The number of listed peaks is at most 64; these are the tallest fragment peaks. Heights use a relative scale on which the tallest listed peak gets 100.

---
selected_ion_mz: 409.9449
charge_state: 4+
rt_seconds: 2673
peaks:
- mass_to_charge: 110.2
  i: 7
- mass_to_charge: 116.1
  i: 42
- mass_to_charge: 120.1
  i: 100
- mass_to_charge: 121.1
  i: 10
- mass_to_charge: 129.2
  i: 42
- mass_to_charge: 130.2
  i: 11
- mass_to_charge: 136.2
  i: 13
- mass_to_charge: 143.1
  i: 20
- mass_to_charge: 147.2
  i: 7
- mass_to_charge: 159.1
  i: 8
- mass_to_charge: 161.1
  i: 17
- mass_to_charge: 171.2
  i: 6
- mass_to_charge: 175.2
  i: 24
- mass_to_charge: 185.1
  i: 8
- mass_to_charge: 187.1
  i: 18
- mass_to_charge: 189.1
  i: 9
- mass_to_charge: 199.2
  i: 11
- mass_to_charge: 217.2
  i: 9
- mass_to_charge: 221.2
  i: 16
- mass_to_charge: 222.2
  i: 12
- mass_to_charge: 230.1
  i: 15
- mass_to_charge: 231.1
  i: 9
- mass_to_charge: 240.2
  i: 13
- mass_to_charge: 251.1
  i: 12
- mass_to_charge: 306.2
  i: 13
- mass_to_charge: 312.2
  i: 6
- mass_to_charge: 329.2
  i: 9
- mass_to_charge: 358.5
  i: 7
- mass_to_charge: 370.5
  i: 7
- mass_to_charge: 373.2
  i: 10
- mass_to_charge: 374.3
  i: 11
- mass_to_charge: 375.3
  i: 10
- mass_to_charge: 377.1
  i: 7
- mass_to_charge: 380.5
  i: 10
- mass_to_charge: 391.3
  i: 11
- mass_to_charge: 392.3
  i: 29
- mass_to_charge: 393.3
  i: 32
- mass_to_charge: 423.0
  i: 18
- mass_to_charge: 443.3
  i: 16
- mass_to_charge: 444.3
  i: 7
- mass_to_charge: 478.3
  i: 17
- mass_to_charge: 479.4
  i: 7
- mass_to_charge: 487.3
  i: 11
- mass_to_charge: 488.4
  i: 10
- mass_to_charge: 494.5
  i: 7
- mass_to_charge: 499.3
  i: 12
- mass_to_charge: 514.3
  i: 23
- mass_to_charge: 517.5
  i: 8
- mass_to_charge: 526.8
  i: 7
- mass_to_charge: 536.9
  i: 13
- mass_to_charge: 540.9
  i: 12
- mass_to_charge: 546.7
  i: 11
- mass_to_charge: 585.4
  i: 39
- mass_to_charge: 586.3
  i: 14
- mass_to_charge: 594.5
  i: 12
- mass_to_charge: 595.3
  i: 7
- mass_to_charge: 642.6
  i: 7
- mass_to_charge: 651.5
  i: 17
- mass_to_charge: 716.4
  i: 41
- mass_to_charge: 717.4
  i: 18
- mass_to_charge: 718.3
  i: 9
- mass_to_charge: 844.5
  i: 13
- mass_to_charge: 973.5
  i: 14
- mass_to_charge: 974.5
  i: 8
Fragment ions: {"Imm-F": 120.1, "y6": 716.4, "y5": 585.4, "y1": 175.2, "y4": 514.3, "y7++": 423.0, "y6 iso1": 717.4, "y11++": 651.5, "a2": 161.1, "y3": 443.3, "y8": 973.5, "y5 iso1": 586.3, "y9++": 536.9, "y7": 844.5, "y2": 306.2, "y10++": 594.5, "y8++": 487.3, "b2": 189.1, "y8 iso1": 974.5, "y13+++": 517.5, "b9++": 526.8, "Imm-H": 110.2, "b2-H2O": 171.2}
Matches: {"STFNDVEKMAAHMR": "99%"}
Mods: none; Error: +0.5 ppm; Matched intensity: 46%; Bond coverage: 13 of 13; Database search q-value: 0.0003; Protein match: Activity-dependent neuroprotector homeobox protein (ADNP, Q9H2P0); Position in protein: 519-532; Organism: Homo sapiens; Precursor neutral mass: 1635.750 Da; Order not fixed by the main ion series: none

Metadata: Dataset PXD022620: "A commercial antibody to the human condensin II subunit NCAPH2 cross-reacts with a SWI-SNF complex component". In terms of species, the sample is from Homo sapiens. Proteolytic enzyme: trypsin. Fragmentation | HCD. Fragment tolerance: 0.5 m/z.